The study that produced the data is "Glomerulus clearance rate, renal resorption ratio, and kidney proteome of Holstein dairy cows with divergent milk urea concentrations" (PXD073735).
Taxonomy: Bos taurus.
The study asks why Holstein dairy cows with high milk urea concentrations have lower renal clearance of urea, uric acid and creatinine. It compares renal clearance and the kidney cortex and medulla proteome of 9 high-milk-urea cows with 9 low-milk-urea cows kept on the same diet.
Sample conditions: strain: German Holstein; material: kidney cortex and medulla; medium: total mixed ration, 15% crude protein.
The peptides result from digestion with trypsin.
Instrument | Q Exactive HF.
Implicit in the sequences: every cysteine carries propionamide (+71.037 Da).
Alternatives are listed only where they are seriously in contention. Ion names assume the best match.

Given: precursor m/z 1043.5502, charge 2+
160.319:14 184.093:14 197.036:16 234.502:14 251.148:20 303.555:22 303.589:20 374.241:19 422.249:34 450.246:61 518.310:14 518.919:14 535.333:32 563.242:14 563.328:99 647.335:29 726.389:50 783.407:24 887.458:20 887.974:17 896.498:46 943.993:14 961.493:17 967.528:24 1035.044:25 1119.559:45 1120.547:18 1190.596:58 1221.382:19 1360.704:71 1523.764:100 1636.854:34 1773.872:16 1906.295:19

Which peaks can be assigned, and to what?
374.24: y3 +QVK | 647.34: y6 +TGD | 961.49: y9 +TNV | 1119.56: y11 +GT | 1190.60: y12 +A | 1360.70: y14 +GI | 1523.76: y15 +Y | 1636.85: y16 +L | 887.46: y17(2+) +H | 450.25: b5 | 563.33: b6 +L | 726.39: b7 +Y | 783.41: b8 +G | 896.50: b9 +I | 967.53: b10 +A | 422.25: a5 | 535.33: a6 | 1035.04: p-NH3(2+) | 251.15: internal HL

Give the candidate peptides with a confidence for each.
AGIAHLYGIAGTTNVTGDQVK
Match confidence: 99%